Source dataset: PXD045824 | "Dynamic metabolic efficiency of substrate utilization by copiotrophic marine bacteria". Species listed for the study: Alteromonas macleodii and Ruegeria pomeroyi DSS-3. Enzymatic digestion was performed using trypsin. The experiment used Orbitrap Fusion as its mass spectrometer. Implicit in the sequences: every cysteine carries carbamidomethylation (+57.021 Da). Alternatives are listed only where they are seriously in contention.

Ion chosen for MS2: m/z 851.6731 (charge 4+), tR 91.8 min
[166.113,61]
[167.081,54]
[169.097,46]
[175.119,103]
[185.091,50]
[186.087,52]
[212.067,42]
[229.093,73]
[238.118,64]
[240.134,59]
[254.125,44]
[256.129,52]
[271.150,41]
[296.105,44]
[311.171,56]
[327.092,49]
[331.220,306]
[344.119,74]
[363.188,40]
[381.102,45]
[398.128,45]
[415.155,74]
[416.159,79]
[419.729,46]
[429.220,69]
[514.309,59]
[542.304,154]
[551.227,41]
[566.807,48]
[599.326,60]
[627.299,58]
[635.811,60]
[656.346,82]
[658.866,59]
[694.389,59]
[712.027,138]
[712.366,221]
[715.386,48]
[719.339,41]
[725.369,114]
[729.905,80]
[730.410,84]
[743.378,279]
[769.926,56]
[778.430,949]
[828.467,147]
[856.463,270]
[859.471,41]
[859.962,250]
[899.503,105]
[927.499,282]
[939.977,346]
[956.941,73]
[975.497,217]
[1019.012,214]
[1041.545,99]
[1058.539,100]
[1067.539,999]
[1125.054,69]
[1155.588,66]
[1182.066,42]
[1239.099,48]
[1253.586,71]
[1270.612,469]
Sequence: NRGTIGGSLANNDPSACYPAAALGSGATIVTDRR
Confidence in the match: 99%
Modified residues: only the fixed ones | Molecular formula: C140H231N47O50S | Calculated mass: 3402.6699 Da | Mass error: -1.9 ppm | Bond coverage: 22 of 33 | Taxon: Ruegeria pomeroyi | Precursor neutral mass: 3402.663 Da
What each peak is: {"y2++": 166.113, "internal PS-H2O": 167.081, "internal PA": 169.097, "y1": 175.119, "internal PS": 185.091, "internal AN": 186.087, "internal NN": 229.093, "internal PSA-H2O": 238.118, "internal PAA": 240.134, "b2-NH3": 254.125, "internal PSA": 256.129, "b2": 271.150, "internal PAAA": 311.171, "y2": 331.220, "internal NND": 344.119, "b8-H2O++": 363.188, "internal ANND": 415.155, "internal PSAC": 416.159, "b9-H2O++": 419.729, "b4": 429.220, "a5": 514.309, "b5": 542.304, "y11++": 566.807, "b6": 599.326, "b13-NH3++": 627.299, "b13++": 635.811, "b7": 656.346, "y13++": 658.866, "y14++": 694.389, "y21+++": 712.027, "y21+++ isotope": 712.366, "a8": 715.386, "b15-NH3++": 719.339, "b8-H2O": 725.369, "y15++": 729.905, "y15++ isotope": 730.410, "b8": 743.378, "y16++": 778.430, "a9": 828.467, "b9": 856.463, "y17++": 859.962, "a10": 899.503, "b10": 927.499, "y18++": 939.977, "y19++": 975.497, "y20++": 1019.012, "b11": 1041.545, "y21++": 1067.539, "y22++": 1125.054, "b12": 1155.588, "y23++": 1182.066, "y24++": 1239.099, "b13-NH3": 1253.586, "b13": 1270.612}